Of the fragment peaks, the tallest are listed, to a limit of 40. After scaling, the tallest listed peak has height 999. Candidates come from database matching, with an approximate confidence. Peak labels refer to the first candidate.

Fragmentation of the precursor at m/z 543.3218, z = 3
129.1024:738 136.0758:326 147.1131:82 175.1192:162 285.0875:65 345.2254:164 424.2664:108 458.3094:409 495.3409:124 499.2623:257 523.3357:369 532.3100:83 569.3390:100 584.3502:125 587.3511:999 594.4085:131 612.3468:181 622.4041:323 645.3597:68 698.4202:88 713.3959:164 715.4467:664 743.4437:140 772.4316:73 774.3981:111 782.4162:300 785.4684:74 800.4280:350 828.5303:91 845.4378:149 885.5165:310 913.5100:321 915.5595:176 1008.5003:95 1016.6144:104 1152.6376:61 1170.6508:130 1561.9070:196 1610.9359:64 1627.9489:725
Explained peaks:
- 175.1192: y1+ +R
- 345.2254: y3+ +VA
- 458.3094: y4+ +L
- 587.3511: y5+ +E
- 715.4467: y6+ +K
- 828.5303: y7+ +L
- 915.5595: y8+ +S
- 1016.6144: y9+ +T
- 499.2623: b4+
- 612.3468: b5+ +I
- 713.3959: b6+ +T
- 800.4280: b7+ +S
- 913.5100: b8+ +L
- 1170.6508: b10+ +KE
- 569.3390: y5-H2O+
- 698.4202: y6-NH3+
- 782.4162: b7-H2O+
- 1152.6376: b10-H2O+
- 584.3502: a5+
- 772.4316: a7+
- 885.5165: a8+
- 1627.9489: parent+
Rank 1: VRDQITSLKELVAR
Confidence: confident
Close rivals: none found
PTMs: none; Molecular formula: C70H126N22O22; Theoretical neutral mass: 1626.9417 Da; Backbone bonds with an ion: 9 of 13; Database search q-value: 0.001; From protein: Import motor subunit, mitochondrial (SSC1, P0CS90); Protein's organism: Saccharomyces cerevisiae; Measured neutral mass: 1626.944 Da; Stretches of unproven order: V1-Q4, V12-A13

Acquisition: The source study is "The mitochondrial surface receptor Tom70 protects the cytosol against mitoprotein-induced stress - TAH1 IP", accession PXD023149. Species: Saccharomyces cerevisiae. Recorded for this sample: material: cell lysate; extract: GFP-Trap immunoprecipitate. Digestion protease: trypsin. MS instrument: Q Exactive HF. Fragment peaks have been charge-reduced to 1+ wherever their charge could be determined.